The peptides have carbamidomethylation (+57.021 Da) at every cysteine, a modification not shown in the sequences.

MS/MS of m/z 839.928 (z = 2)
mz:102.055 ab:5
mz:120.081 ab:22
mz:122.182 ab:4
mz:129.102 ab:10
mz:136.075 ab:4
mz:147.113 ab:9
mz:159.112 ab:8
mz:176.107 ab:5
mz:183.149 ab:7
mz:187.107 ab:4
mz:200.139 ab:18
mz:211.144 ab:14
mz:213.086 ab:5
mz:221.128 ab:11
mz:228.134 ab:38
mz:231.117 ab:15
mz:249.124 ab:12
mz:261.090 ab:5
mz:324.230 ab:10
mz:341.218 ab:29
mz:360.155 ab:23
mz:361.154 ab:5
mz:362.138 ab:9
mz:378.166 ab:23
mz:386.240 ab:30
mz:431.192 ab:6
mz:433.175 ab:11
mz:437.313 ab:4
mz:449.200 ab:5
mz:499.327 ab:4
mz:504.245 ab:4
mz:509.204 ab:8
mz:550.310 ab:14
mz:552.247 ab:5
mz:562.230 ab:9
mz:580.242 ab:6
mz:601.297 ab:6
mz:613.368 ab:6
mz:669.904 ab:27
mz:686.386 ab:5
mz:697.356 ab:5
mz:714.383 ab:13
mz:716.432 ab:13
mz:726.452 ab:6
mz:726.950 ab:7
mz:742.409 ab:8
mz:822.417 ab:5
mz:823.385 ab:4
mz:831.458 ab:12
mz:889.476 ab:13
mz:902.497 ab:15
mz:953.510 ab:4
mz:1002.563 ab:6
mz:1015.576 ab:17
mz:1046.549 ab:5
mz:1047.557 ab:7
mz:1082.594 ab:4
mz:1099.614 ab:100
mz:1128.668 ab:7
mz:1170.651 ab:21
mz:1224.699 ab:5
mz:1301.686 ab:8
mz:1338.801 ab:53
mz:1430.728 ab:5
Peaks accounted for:
imm E	102.055
imm F	120.081
y_1-H2O	129.102
y_1	147.113
internal-PL-CO	183.149
y_2-H2O	200.139
internal-PL	211.144
a_2	221.128
internal-NL	228.134
b_2	249.124
internal-EM	261.090
b_3-H2O	360.155
internal-TEM	362.138
b_3	378.166
y_4	386.240
internal-TEMA	433.175
y_5	499.327
internal-LFEN	504.245
b_4	509.204
y_10 2+	550.310
a_5	552.247
b_5-H2O	562.230
b_5	580.242
internal-PLFEN	601.297
y_6	613.368
internal-PLFENL	714.383
y_7	742.409
y_8	889.476
y_9	1002.563
y_10-NH3	1082.594
y_10	1099.614
y_11	1170.651
y_12	1301.686
y_13	1430.728
Ranked matches:
* FTEMAPLFENLPAAK, very high, 99%
PTMs: none; Chemical formula: C78H119N17O22S; Calculated monoisotopic mass: 1677.8436 Da; Bond coverage: 11 of 14; Stretches of unproven order: F1-T2, P12-A14

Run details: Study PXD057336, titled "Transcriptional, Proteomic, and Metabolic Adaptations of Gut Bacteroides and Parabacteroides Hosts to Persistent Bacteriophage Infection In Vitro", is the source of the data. For digestion, trypsin was used. MS2 spectra: HCD, acquired on Orbitrap Exploris 480.